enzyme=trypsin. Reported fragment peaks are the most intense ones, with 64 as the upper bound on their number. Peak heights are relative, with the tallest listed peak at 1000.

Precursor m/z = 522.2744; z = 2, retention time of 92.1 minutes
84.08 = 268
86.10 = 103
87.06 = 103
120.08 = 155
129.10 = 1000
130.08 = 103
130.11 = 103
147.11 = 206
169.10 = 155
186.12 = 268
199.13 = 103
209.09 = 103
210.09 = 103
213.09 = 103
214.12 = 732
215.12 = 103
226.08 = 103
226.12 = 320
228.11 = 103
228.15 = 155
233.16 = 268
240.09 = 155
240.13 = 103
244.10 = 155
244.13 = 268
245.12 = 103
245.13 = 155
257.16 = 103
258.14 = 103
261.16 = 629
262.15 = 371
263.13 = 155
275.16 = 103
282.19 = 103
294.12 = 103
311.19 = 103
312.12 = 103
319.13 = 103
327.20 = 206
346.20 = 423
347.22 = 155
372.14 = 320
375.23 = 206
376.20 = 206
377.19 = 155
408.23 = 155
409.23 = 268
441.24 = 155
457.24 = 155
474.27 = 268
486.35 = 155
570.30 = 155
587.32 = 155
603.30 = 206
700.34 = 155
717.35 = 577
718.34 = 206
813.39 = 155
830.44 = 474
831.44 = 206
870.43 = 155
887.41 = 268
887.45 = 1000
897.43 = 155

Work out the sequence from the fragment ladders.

For the precursor at m/z 522.2744 in charge state 2+, the neutral mass is 1042.534 Da.

y series, read from the C-terminus, starting from water plus a proton (19.018):
y1 147.11: +128.09 = K
y2 275.16: +128.05 = Q
y3 346.20: +71.04 = A
y4 474.27: +128.07 = Q
y5 603.30: +129.03 = E
y6 717.35: +114.05 = N
y7 830.44: +113.09 = L/I
y8 887.45: +57.01 = G
How far from the last y ion to MH+? 156.09 = V with the terminal +57.02

b series, N-terminal end first, starting from the mass of a proton (1.007):
b2 214.12: +213.11 = a gap, perhaps G + R, or N + V
b3 327.20: +113.08 = L/I
b4 441.24: +114.04 = N
b5 570.30: +129.06 = E

The match is [+57.0215]-VGLNEQAQK (calculated mass 1042.541 Da). The steps do not tell L from I, so the letters chosen there are not shown by the ladders.

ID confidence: 90%
Fragment annotation: {"y1": 147.11, "y2": 275.16, "y3": 346.20, "y4": 474.27, "y5": 603.30, "y6": 717.35, "y7": 830.44, "y8": 887.45, "b2": 214.12, "b3": 327.20, "b4": 441.24, "b5": 570.30, "b8": 897.43, "y1-NH3": 130.08, "y2-H2O": 257.16, "y2-NH3": 258.14, "y4-NH3": 457.24, "y6-NH3": 700.34, "y7-NH3": 813.39, "y8-NH3": 870.43, "a1": 129.10, "a2": 186.12, "int(NEQ)": 372.14, "imm. K-NH3": 84.08, "y7 isotope": 831.44}